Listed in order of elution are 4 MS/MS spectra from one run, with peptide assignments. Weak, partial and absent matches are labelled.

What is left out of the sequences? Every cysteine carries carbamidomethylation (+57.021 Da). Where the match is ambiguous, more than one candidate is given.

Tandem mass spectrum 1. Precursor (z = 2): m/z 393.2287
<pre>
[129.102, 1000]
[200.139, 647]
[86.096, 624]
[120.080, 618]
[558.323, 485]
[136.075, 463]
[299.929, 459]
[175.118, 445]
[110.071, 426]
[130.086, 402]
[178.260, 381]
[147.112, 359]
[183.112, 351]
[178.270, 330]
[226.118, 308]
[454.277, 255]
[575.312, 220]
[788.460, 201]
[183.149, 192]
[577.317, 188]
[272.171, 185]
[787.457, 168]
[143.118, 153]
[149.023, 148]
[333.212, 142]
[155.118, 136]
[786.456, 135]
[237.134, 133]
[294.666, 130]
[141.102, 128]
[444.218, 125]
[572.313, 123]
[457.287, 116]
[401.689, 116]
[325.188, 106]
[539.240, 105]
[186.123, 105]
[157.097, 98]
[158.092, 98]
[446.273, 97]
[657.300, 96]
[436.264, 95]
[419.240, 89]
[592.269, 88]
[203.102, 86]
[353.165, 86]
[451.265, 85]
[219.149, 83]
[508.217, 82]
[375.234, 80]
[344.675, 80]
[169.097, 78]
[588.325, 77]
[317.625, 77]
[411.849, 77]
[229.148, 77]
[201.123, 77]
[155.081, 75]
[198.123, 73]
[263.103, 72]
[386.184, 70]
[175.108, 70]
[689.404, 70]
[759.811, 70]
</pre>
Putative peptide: no confident match
Neutral mass: 784.443 Da

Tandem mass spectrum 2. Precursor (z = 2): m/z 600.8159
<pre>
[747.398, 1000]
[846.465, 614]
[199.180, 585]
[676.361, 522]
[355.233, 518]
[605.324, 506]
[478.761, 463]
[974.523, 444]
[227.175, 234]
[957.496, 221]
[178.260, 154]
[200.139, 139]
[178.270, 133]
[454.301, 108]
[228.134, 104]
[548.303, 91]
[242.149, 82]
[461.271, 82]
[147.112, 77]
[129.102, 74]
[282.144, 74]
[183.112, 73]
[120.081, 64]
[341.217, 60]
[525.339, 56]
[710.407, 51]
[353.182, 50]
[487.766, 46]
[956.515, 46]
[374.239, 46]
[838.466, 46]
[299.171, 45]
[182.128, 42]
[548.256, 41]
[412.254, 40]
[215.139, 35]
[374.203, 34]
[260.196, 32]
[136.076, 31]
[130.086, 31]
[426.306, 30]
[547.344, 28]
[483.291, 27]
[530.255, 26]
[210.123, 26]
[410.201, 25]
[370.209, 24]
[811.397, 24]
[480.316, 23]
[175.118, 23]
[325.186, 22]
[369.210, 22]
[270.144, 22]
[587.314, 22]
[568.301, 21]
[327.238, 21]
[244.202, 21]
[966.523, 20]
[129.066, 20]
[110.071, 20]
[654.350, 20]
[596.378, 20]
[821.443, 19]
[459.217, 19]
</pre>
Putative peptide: FSQQYSTIVK (80%)
Neutral mass: 1199.617 Da
What each peak is: 120.081: imm F; 129.102: y1-H2O; 130.086: y1-NH3; 136.076: imm Y; 147.112: y1; 547.344: y5; 710.407: y6; 821.443: y7-NH3; 838.466: y7; 966.523: y8
Apparently also in the isolation window: LIQVAAGSSNLK (2+, m/z 600.85): 227.175: b2; 260.196: y2; 355.233: b3; 374.239: y3; 454.301: b4; 461.271: y4; 525.339: b5; 548.303: y5; 596.378: b6; 605.324: y6; 676.361: y7; 747.398: y8; 846.465: y9; 974.523: y10

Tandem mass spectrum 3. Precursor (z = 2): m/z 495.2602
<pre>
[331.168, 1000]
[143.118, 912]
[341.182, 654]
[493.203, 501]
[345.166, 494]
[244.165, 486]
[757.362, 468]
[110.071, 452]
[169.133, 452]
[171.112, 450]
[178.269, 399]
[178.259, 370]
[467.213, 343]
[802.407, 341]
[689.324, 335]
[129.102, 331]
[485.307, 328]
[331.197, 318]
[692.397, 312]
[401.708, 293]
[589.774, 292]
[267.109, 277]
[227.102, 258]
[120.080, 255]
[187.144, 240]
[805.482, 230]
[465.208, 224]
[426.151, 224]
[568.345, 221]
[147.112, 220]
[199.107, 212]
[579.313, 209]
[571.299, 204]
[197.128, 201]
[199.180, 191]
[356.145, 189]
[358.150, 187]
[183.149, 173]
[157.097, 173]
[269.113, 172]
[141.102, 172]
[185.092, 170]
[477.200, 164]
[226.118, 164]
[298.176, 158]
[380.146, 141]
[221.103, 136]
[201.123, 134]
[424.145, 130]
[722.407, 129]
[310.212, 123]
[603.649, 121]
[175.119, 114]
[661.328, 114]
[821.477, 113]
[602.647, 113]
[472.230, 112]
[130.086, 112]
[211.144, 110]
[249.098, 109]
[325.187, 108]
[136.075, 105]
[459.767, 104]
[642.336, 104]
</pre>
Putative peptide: no confident match
Neutral mass: 988.506 Da
Several fragments fit a peptide of similar m/z: RWEVADLQPQLK (3+, m/z 494.94): 147.112: y1; 472.230: b3; 485.307: y4; 571.299: b4; 642.336: b5; 757.362: b6

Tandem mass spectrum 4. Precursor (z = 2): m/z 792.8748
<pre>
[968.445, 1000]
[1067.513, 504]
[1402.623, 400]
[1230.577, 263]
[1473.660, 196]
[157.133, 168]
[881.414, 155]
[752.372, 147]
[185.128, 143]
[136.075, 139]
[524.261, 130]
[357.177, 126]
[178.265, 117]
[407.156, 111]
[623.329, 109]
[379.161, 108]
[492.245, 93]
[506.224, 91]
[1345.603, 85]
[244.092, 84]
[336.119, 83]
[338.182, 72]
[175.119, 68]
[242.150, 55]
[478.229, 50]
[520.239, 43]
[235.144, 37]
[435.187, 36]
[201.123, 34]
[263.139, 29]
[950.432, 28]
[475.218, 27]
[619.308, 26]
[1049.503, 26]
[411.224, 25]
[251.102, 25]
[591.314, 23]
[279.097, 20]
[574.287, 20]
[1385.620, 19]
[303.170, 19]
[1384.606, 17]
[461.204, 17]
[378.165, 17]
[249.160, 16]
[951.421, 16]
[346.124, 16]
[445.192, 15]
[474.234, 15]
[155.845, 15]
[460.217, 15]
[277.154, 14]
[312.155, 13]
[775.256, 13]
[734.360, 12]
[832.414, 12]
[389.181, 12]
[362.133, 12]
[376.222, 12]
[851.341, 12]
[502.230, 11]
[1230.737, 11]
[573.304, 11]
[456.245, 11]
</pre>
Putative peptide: FDGSIDLQANWYR (65%)
Neutral mass: 1583.735 Da
What each peak is: 136.075: imm Y; 175.119: y1; 338.182: y2; 379.161: a4; 407.156: b4; 492.245: a5; 502.230: b5-H2O; 520.239: b5; 524.261: y3

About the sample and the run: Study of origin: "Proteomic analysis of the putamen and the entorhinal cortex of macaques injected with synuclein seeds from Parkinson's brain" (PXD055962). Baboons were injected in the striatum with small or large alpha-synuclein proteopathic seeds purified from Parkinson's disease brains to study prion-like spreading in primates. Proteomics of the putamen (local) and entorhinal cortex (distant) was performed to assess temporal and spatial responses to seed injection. Conditions of this sample: organism: Papio (baboon). Protein digestion was performed with trypsin. Recorded with HCD fragmentation (instrument: Orbitrap Fusion Lumos).